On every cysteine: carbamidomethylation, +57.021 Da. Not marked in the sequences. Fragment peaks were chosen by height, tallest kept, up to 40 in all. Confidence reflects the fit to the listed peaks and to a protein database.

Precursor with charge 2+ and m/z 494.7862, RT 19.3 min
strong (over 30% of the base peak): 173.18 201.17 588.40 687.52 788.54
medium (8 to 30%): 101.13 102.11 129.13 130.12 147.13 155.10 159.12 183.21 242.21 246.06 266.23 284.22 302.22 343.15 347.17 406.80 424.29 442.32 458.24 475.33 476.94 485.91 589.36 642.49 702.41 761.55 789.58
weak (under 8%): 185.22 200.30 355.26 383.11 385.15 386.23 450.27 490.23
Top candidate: AETVIQTVK (0.99)
Mods: none
Calculated monoisotopic mass: 987.5601 Da
Share of listed intensity explained: 72%
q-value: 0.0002
Order not fixed by the main ion series: A1-E2, T7-V8
Labelled peaks: 129.13 y1-18, 147.13 y1, 173.18 a2, 183.21 b2-18, 201.17 b2, 284.22 b3-18, 302.22 b3, 347.17 y3, 383.11 b4-18, 450.27 y8-18^2, 475.33 y4, 485.91 precursor-18^2, 588.40 y5, 589.36 y5 M+1, 642.49 b6, 687.52 y6, 788.54 y7, 789.58 y7 M+1

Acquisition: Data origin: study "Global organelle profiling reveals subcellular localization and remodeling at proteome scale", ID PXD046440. The study's record names Homo sapiens and Human coronavirus OC43. Sample conditions: strain: HEK293; material: cells. Digested with trypsin. MS2 spectra: HCD, acquired on Orbitrap Fusion Lumos. Expect fragment mass errors of up to 0.5 m/z.